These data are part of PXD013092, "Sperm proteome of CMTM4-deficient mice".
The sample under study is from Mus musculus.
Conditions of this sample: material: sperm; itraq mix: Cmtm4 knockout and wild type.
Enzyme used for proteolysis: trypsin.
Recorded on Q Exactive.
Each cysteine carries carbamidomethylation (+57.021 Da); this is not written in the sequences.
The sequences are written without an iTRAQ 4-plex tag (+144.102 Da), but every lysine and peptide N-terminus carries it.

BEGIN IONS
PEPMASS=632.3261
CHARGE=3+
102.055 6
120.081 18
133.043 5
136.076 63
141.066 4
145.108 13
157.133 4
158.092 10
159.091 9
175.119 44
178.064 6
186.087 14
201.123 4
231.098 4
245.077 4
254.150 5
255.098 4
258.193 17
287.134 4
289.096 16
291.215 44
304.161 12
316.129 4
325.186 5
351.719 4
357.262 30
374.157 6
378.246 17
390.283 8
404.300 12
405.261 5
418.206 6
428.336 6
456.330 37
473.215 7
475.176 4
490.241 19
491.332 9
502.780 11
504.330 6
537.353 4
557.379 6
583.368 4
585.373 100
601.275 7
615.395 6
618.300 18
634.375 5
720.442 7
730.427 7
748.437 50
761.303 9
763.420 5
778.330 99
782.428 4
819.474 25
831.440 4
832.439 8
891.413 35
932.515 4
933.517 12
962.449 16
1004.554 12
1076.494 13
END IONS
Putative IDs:
#1 LVVEYANAICQWER	99%
Elemental formula: C82[13C]3H131N22[15N]O24S
Precursor mass error: +1.9 ppm
Share of listed intensity explained: 76%
Protein: Monoacylglycerol lipase ABHD2 (Abhd2, Q9QXM0)
Location: 396-409
Protein's organism: Mus musculus
Measured neutral mass: 1893.956 Da
Order not fixed by the main ion series: none
Matched peaks: 102.055 = imm. E; 133.043 = imm. C(cam); 136.076 = imm. Y; 145.108 = tag ion; 158.092 = y1-NH3; 159.091 = imm. W; 175.119 = y1; 186.087 = AN internal; 258.193 = b1; 287.134 = y2-NH3; 289.096 = CQ internal; 304.161 = y2; 316.129 = WE internal; 357.262 = b2; 428.336 = a3; 456.330 = b3; 473.215 = y3-NH3; 475.176 = CQW internal; 490.241 = y3; 557.379 = a4; 585.373 = b4; 601.275 = y4-NH3; 618.300 = y4; 720.442 = a5; 730.427 = b5-H2O; 748.437 = b5; 761.303 = y5-NH3; 778.330 = y5; 819.474 = b6; 891.413 = y6; 933.517 = b7; 962.449 = y7; 1004.554 = b8; 1076.494 = y8